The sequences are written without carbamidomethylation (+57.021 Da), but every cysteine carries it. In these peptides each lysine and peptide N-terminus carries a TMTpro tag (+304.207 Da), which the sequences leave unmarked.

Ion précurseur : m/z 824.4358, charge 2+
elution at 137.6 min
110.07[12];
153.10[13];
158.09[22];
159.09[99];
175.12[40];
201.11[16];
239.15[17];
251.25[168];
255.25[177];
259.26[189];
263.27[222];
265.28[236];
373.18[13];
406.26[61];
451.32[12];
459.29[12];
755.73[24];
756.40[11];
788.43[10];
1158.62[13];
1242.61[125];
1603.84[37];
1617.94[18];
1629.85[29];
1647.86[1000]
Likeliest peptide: TPPMGWLAWER
Confidence: high
Chemical formula: C71[13C]7H115N17[15N]2O18S
Error: +0.4 ppm
Backbone bonds with an ion: 4 of 10
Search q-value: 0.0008
Source protein: Alpha-galactosidase (Naga, G3I0F7)
Protein positions: 25-35
Fragment matches: {"1647.86": "precursor", "1242.61": "y10", "159.09": "immonium W", "406.26": "b1", "175.12": "y1", "158.09": "y1-NH3", "1158.62": "b8", "788.43": "b5"}

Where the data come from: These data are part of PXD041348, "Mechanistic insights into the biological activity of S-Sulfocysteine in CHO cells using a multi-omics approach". Species of origin: Cricetulus griseus. The sample: run type: fraction series; strain: CHO-K1 GS; material: cells; extract: tryptic peptides, high pH reversed-phase fraction; fraction: fraction 4. The peptides come from proteins digested with trypsin. The data come from timsTOF Pro.